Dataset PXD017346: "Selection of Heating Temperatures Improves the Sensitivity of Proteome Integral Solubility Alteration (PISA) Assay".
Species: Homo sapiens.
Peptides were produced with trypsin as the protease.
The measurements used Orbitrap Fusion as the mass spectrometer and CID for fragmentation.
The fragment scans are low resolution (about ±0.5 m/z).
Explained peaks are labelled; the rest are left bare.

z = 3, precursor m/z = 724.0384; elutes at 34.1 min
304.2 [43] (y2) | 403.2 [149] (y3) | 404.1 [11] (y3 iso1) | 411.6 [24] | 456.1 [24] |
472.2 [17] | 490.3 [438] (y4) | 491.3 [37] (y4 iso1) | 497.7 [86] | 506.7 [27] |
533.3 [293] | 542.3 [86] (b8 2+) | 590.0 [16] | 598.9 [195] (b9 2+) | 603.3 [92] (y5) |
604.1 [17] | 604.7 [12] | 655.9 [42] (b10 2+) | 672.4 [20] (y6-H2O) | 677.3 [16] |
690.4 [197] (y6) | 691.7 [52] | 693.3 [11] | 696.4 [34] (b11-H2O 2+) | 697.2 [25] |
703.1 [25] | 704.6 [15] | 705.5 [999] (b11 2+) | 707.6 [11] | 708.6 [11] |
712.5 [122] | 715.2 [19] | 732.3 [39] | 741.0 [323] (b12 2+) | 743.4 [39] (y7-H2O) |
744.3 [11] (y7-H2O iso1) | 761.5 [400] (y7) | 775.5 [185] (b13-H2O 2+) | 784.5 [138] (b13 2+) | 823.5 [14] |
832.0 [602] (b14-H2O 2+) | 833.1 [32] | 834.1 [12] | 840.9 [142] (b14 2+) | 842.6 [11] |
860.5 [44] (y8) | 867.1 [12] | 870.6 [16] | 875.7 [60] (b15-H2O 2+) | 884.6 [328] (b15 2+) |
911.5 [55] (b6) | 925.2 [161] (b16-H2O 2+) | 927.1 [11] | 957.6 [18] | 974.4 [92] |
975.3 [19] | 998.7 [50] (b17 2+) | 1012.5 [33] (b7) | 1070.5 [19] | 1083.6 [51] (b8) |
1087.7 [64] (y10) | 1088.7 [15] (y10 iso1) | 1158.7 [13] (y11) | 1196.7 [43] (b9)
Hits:
- [TMT6plex]-DAC[Carbamidomethyl]TYATALNVASLSVER: 99%
Precursor error: -0.2 ppm
Bond coverage: 12 of 17
Observed mass: 2169.093 Da